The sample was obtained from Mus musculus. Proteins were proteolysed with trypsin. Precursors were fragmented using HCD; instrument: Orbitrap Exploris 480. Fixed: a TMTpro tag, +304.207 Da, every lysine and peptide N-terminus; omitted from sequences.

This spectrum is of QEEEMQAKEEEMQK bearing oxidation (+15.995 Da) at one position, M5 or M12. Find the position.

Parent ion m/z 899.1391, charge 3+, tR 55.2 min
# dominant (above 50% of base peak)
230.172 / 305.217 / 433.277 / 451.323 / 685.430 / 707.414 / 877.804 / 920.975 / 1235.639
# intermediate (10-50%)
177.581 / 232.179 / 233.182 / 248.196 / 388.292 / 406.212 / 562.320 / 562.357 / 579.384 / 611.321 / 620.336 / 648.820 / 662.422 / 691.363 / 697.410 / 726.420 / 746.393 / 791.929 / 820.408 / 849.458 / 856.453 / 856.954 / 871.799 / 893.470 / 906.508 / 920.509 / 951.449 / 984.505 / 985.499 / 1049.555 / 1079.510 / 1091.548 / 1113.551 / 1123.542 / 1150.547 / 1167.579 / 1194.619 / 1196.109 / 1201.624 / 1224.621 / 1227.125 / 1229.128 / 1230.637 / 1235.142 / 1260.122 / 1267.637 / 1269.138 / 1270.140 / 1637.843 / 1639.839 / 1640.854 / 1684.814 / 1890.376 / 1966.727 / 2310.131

With the modification at M12, the peptide reads QEEEMQAKEEEM[Oxidation]QK. Fits M12, not M5: b10²⁺ at 920.975, b5 at 951.449 and b6 at 1079.510.

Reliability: firm, 99%
Interpreted peaks: y1 (451.323) | y2 (579.384) | y3 (726.420) | y5 (984.505) | y6 (1113.551) | b1 (433.277) | b2 (562.320) | b3 (691.363) | b4 (820.408) | b5 (951.449) | b6 (1079.510) | b7 (1150.547) | b8²⁺ (791.929) | b9²⁺ (856.453) | b10²⁺ (920.975) | b11²⁺ (985.499) | y2-NH3 (562.357) | y3-CH4SO (662.422) | y5-CH4SO (920.509) | y6-CH4SO (1049.555) | precursor-CH4SO³⁺ (877.804) | precursor-NH3³⁺ (893.470) | cleaved tag (305.217)